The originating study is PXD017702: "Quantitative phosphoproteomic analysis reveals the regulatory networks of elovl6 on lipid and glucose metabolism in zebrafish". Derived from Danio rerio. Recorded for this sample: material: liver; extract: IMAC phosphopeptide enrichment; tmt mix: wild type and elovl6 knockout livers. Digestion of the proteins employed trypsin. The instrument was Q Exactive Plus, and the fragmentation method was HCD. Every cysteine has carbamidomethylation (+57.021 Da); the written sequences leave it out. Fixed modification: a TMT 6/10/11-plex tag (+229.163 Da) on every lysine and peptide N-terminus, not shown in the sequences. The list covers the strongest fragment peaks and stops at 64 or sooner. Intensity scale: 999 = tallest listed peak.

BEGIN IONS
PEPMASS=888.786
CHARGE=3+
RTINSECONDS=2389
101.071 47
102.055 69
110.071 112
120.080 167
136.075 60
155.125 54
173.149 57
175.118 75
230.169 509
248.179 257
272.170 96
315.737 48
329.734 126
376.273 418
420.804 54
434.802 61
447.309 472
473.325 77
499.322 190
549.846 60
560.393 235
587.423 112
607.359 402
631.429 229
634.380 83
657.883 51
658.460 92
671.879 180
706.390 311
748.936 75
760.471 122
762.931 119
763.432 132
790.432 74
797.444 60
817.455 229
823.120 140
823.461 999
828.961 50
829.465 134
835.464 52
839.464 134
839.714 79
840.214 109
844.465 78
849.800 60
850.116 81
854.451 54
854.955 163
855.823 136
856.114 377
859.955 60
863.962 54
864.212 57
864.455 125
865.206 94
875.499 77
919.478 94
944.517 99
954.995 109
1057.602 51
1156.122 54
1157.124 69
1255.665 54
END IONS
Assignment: KAPLETDES(ph)LS(ph)DEAIAK, near certain, 99%
PTMs: phosphorylation on S9 and phosphorylation on S11 | Elemental formula: C101[13C]12H191N22[15N]3O43P2 | Cleavages seen: 13 of 16 | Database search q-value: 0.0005 | Protein match: Replication factor C subunit 1 isoform X1 (rfc1, A0AC58J0Q5) | Organism: Danio rerio | Observed mass: 2663.336 Da
Peak labels:
102.055 E immonium
230.169 cleaved tag
329.734 b2²⁺
376.273 y1
434.802 b4²⁺
447.309 y2
499.322 b5²⁺
549.846 b6²⁺
560.393 y3
587.423 b1
607.359 b7²⁺
631.429 y4
658.460 b2
671.879 b8²⁺
706.390 b9-H3PO4²⁺
760.471 y5
762.931 b10-H3PO4²⁺
763.432 b10-H3PO4²⁺+i
856.114 prec-H3PO4³⁺
875.499 y6
944.517 y7-H3PO4
1057.602 y8-H3PO4